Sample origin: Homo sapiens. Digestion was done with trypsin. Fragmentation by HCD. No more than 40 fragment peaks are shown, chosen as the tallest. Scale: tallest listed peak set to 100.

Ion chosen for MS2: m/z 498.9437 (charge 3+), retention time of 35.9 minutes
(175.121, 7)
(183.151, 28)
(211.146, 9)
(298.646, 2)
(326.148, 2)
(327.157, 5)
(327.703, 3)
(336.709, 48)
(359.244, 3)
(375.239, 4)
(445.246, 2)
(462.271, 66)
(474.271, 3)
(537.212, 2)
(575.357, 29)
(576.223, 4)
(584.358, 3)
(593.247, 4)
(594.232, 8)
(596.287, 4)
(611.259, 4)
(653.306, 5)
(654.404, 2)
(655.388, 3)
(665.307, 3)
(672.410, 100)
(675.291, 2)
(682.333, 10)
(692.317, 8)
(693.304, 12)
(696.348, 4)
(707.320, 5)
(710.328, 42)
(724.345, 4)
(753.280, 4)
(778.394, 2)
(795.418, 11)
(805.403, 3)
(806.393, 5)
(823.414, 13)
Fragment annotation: 175.121 y1; 183.151 int LP-CO; 211.146 int LP; 326.148 int PNGG; 327.703 y6-H2O++; 336.709 y6++; 375.239 y3; 445.246 y4-NH3; 462.271 y4; 575.357 y5; 596.287 b8; 653.306 b9; 654.404 y6-H2O; 655.388 y6-NH3; 672.410 y6; 682.333 a10; 692.317 b10-H2O; 693.304 b10-NH3; 710.328 b10; 795.418 a11; 805.403 b11-H2O; 806.393 b11-NH3; 823.414 b11
Candidates, best first: {"VPNGGGGGGGLPISTVR": 0.98}
PTMs: none; Elemental formula: C63H107N21O21; Theoretical neutral mass: 1493.7950 Da; Error: +9.5 ppm; Cleavages seen: 8 of 16; From protein: Cyclin-dependent kinase 4 (CDK4, P11802); Residues: 39-55; Organism: Homo sapiens; Measured neutral mass: 1493.809 Da